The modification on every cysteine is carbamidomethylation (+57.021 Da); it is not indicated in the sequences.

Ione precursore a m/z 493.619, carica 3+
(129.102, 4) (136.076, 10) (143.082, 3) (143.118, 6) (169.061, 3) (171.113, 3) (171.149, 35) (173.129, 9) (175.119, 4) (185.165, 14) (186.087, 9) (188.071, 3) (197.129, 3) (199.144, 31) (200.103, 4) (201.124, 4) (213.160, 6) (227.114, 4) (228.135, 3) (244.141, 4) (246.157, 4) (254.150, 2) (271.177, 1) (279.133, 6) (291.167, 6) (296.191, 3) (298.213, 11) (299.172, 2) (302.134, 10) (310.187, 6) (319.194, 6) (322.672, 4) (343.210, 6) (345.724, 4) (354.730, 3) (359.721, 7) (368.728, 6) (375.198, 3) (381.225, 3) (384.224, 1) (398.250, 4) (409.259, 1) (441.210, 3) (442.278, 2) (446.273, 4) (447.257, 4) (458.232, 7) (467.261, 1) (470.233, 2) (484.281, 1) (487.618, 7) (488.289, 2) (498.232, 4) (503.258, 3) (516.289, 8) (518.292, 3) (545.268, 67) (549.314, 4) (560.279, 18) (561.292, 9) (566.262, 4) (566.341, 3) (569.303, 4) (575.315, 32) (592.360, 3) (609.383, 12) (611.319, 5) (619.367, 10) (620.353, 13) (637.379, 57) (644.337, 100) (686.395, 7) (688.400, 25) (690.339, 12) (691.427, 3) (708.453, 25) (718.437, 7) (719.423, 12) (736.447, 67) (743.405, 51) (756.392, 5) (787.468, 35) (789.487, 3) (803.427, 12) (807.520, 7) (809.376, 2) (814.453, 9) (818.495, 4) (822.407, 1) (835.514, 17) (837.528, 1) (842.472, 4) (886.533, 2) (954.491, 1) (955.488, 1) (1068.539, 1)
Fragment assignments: {"y3+ +PEG": 302.134, "y4+ +R": 458.232, "y5+ +S": 545.268, "y6+ +V": 644.337, "y6++": 322.672, "y7+ +V": 743.405, "y8+ +V": 842.472, "b3+ +QLR": 398.250, "b5+ +PA": 566.341, "b6+ +A": 637.379, "b6++": 319.194, "b7+ +V": 736.447, "b7++": 368.728, "b8+ +V": 835.514, "y4-NH3+": 441.210, "b3-NH3+": 381.225, "b5-NH3+": 549.314, "b6-H2O+": 619.367, "b6-NH3+": 620.353, "b6-H2O++": 310.187, "b7-H2O+": 718.437, "b7-NH3+": 719.423, "b7-H2O++": 359.721, "b8-NH3+": 818.495, "b8-H2O++": 409.259, "a6+": 609.383, "a7+": 708.453, "a8+": 807.520, "prec-H2O+++": 487.618, "AA internal": 143.082, "AV-CO internal": 143.118, "AV internal": 171.113, "SR internal": 244.141, "VSR internal": 343.210, "VVSR internal": 442.278, "SRPE internal": 470.233}
Leading candidate: QLRPAAVVVSRPEG
Confidence: high, 99%
PTMs: none | Calculated mass: 1477.8365 Da | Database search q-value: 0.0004 | Order taken from the database: Q1-R3, P4-A5, P12-G14
Probable second peptide in the scan: VVVIGAGVSGK, charge 2, m/z 493.30; its peaks: b2+ 199.144, y3+ 291.167, b3+ 298.213, y5+ 447.257, y6+ 518.292, y7+ 575.315, y8+ 688.400, y9+ 787.468, y10+ 886.533

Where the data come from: Digestion of the proteins employed trypsin. Note that the data were acquired on Q Exactive with HCD fragmentation.